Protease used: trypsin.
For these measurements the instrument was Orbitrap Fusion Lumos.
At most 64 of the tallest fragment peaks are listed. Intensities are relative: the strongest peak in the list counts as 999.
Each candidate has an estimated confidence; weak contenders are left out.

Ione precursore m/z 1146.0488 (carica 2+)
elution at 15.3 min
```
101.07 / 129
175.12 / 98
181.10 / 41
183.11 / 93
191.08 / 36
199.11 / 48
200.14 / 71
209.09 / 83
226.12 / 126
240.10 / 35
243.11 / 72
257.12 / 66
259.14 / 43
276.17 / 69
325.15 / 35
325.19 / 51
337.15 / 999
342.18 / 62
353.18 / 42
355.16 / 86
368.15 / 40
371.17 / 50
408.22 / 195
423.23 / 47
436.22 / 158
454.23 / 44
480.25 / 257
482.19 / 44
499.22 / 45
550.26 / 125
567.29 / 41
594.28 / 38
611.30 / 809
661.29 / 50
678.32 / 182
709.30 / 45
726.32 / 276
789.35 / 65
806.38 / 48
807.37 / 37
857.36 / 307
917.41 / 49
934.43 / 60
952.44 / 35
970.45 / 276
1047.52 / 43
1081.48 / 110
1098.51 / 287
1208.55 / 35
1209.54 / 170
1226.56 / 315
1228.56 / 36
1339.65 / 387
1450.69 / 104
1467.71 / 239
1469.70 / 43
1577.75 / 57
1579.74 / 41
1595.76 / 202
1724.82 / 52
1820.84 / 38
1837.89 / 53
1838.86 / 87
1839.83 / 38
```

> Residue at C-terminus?
Arginine, symbol R.

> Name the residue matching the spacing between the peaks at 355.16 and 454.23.
It works out to 99.07, which fits valine (V) (residue mass 99.07).

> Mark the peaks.
imm. Q 101.07 | y1 175.12 | a2 199.11 | b2-H2O 209.09 | PQ internal 226.12 | NQ internal 243.11 | QQ internal 257.12 | y2-NH3 259.14 | y2 276.17 | PQV internal 325.19 | b3-H2O 337.15 | QVN internal 342.18 | b3 355.16 | NQQ internal 371.17 | y3 423.23 | b4-H2O 436.22 | b4 454.23 | y4 480.25 | b5-H2O 550.26 | PQVNQ internal 567.29 | y5 611.30 | b6-H2O 678.32 | y6 726.32 | b7-H2O 806.38 | y7 857.36 | b8-H2O 934.43 | b8 952.44 | y8 970.45 | b9-H2O 1047.52 | y9-NH3 1081.48 | y9 1098.51 | y10-H2O 1208.55 | y10-NH3 1209.54 | y10 1226.56 | y11 1339.65 | y12-NH3 1450.69 | y12 1467.71 | y13-H2O 1577.75 | y13 1595.76 | y15-NH3 1820.84

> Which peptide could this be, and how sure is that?
EPQVNQQQLQQLMDMGFTR
Conf.: 0.99
Alternative assignments: -

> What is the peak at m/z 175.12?
You are looking at y1 at m/z 175.12, which corresponds to the last residue (R), charge 1+.

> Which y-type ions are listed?
y1, y2, y3, y4, y5, y6, y7, y8, y9, y10, y11, y12 and y13.

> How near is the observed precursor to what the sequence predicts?
From the calculated m/z, 1146.0490, an error of -0.2 ppm follows.